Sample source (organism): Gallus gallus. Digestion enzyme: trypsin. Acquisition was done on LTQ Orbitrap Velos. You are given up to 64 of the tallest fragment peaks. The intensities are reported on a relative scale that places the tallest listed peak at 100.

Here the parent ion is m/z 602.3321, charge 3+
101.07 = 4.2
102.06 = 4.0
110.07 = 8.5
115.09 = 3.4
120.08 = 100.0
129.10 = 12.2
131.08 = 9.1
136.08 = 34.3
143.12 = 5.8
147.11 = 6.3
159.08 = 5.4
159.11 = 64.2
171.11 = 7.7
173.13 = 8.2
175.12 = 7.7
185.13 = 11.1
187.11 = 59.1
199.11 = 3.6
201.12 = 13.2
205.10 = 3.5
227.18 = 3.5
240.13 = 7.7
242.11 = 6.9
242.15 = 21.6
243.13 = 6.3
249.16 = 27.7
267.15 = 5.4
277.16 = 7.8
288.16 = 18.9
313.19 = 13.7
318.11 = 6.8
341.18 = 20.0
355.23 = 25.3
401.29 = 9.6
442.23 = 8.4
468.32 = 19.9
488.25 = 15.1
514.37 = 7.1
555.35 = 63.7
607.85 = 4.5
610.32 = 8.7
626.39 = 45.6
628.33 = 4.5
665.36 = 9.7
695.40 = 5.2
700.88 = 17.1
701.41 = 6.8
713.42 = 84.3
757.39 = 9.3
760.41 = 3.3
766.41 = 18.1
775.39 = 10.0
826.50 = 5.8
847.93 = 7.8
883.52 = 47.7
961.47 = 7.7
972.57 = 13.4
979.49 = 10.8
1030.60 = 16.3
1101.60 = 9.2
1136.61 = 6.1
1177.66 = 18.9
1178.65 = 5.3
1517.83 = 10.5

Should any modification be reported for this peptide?
Yes. What should be reported: a heavy SILAC label on R18.

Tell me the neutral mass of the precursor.
Subtract 1.00728 from the m/z and multiply the result by 3: 1803.974 Da.

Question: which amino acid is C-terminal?
Arginine [R].

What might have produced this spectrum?
#1 SVTPSGVFFGLSASLLGR[+10.0083], probability 99%

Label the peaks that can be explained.
120.08 [imm F], 131.08 [int. SA-CO], 143.12 [int. GL-CO], 159.08 [int. SA], 159.11 [a2], 171.11 [int. GL], 173.13 [int. VT-CO], 185.13 [y1], 187.11 [b2], 199.11 [int. TP], 201.12 [int. VT], 205.10 [int. FG], 227.18 [int. LL], 242.11 [int. PSG], 242.15 [y2], 288.16 [b3], 341.18 [int. PSGV], 355.23 [y3], 468.32 [y4], 488.25 [int. PSGVF], 555.35 [y5], 610.32 [b7-H2O], 626.39 [y6], 628.33 [b7], 695.40 [y7-H2O], 713.42 [y7], 757.39 [b8-H2O], 826.50 [y8], 883.52 [y9], 961.47 [b10-H2O], 979.49 [b10], 1030.60 [y10], 1177.66 [y11], 1517.83 [y15]

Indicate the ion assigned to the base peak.
m/z 120.08 is imm F: the immonium ion of phenylalanine.

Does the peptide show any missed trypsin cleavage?
Zero missed sites.